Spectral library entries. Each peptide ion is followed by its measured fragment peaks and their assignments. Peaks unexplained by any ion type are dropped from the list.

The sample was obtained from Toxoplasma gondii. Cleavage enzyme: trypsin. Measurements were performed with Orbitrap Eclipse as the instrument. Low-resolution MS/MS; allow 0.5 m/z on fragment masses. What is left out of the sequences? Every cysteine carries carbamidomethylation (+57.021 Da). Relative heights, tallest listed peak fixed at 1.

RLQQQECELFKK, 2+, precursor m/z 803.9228
1333.77 : 0.24 [b10 M+1]
1332.76 : 0.31 [b10]
1304.72 : 0.27 [a10]
1186.73 : 0.22 [b9 M+1]
1185.71 : 0.55 [b9]
1072.61 : 0.39 [b8]
795.28 : 0.18 [p-H2O++]
783.52 : 0.24 [b6]
526.35 : 0.10 [b4]
422.24 : 0.14 [y3]
398.22 : 0.11 [b3]
275.25 : 0.28 [y2]
147.10 : 0.26 [y1]
129.15 : 1.00 [a1]
120.04 : 0.22 [immonium F]
Probability: 99%

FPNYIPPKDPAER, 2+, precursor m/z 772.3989
1299.83 : 0.04 [y11]
1185.83 : 0.04 [y10]
1073.65 : 0.04 [b9 M+1]
1072.70 : 0.06 [b9]
1023.71 : 0.04 [y9 M+1]
1022.69 : 0.08 [y9]
910.60 : 0.35 [y8 M+1]
909.60 : 1.00 [y8]
892.45 : 0.02 [y8-NH3]
699.14 : 0.10 [y12++]
636.40 : 0.05 [b5 M+1]
635.40 : 0.18 [b5]
618.33 : 0.05 [b5-NH3]
607.40 : 0.18 [a5]
523.33 : 0.04 [b4 M+1]
522.32 : 0.18 [b4]
494.29 : 0.12 [a4]
473.26 : 0.08 [y4 M+1]
472.31 : 0.42 [y4]
455.40 : 0.17 [y8++ or y4-NH3]
375.23 : 0.15 [y3]
359.22 : 0.06 [b3]
245.10 : 0.02 [b2]
217.14 : 0.03 [a2]
175.10 : 0.03 [y1]
Probability: 99%

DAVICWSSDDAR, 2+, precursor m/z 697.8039
1110.60 : 0.30 [y9 M+1]
1109.57 : 0.54 [y9]
997.43 : 0.42 [y8 M+1]
996.47 : 1.00 [y8]
837.49 : 0.31 [y7 M+1]
836.48 : 0.74 [y7]
651.35 : 0.18 [y6 M+1]
650.29 : 0.48 [y6]
563.37 : 0.20 [y5]
498.85 : 0.29 [y8++]
286.08 : 0.78 [b3]
246.23 : 0.32 [y2]
187.04 : 0.38 [b2]
175.20 : 0.13 [y1]
Probability: 99%